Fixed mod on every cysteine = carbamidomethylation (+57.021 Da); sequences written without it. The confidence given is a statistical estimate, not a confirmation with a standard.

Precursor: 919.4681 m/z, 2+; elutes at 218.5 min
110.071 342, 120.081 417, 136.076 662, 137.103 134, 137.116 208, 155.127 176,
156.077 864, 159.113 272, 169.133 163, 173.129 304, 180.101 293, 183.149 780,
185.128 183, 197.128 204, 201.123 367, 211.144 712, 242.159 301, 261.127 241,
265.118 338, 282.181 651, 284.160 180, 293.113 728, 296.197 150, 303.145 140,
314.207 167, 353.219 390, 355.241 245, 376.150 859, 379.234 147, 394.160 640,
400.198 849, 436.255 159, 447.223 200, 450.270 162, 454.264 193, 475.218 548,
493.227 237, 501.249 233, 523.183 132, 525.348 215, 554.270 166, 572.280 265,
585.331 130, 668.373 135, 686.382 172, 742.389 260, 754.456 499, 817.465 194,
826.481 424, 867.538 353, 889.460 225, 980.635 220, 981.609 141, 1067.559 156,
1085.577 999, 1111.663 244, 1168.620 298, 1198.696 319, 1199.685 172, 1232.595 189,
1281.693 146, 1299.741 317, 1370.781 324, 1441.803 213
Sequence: YETVIM(+15.99)PVFGIATPFH
Estimated confidence: near certain, 99%
Not ruled out: none in contention
Chemical formula: C88H128N18O23S | Calculated mass: 1836.9120 Da | Error: +5.2 ppm | Bonds covered: 11 of 15 | Taxon: Homo sapiens | Precursor neutral mass: 1836.922 Da | Residues the ladder does not order: Y1-E2, I5-M6, P7-V8, G10-I11
Annotated peaks:
156.077 y_1
303.145 y_2
400.198 y_3
501.249 y_4
572.280 y_5
742.389 y_7
889.460 y_8
1085.577 y_10
293.113 b_2
394.160 b_3
493.227 b_4
554.270 y_5-H2O
1067.559 y_10-H2O
1168.620 y_11-CH4SO
1281.693 y_12-CH4SO
376.150 b_3-H2O
475.218 b_4-H2O
265.118 a_2
169.133 internal PV-CO
173.129 internal TV-CO
185.128 internal IA
197.128 internal PV
201.123 internal TV
261.127 internal IM(+15.99)
296.197 internal TVI-H2O
314.207 internal TVI
110.071 immonium H
120.081 immonium F
136.076 immonium Y

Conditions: The sample was prepared from Homo sapiens. The sample: material: formalin-fixed paraffin-embedded tumor tissue; clinical group: diffuse large B-cell lymphoma; mixed: patient tumor and super-SILAC cell line standard; extract: tryptic peptides, strong anion exchange fractionation. The spectra were recorded with HCD fragmentation.